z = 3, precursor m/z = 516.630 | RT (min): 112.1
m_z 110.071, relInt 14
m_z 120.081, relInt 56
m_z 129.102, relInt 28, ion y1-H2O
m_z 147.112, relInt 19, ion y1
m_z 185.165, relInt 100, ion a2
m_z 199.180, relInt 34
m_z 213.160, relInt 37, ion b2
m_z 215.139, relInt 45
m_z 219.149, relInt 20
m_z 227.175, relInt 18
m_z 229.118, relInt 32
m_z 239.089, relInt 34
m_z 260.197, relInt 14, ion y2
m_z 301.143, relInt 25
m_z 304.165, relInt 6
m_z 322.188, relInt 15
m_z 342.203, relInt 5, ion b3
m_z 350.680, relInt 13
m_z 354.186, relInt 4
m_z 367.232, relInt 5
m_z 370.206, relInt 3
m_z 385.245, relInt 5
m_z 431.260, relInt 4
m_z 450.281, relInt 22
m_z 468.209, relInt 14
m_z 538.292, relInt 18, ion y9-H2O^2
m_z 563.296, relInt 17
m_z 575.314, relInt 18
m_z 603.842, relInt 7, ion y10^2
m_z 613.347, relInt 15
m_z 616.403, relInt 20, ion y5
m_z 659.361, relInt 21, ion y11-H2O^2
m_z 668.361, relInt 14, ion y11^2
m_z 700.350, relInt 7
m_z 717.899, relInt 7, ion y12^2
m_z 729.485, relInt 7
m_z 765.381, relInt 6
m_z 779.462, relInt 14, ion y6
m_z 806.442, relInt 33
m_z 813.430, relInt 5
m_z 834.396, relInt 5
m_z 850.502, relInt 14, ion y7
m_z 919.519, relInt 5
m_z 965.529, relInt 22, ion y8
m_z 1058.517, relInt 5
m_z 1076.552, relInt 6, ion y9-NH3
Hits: {"LVELQDAYDKLLK": "very strong"}
Modifications: none; Calculated mass: 1546.8607 Da; Share of listed intensity explained: 41%; Backbone bonds with an ion: 9 of 12; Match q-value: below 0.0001; From protein: Myosin-11 (nmy-1, Q20641); Residues: 986-998; Observed mass: 1546.868 Da

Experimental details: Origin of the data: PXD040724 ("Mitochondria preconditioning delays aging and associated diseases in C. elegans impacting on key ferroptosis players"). Biological source: Caenorhabditis elegans. The sample: material: whole worms; extract: tryptic digest of worm lysate. Proteins were proteolysed with trypsin. Data acquired on Q Exactive.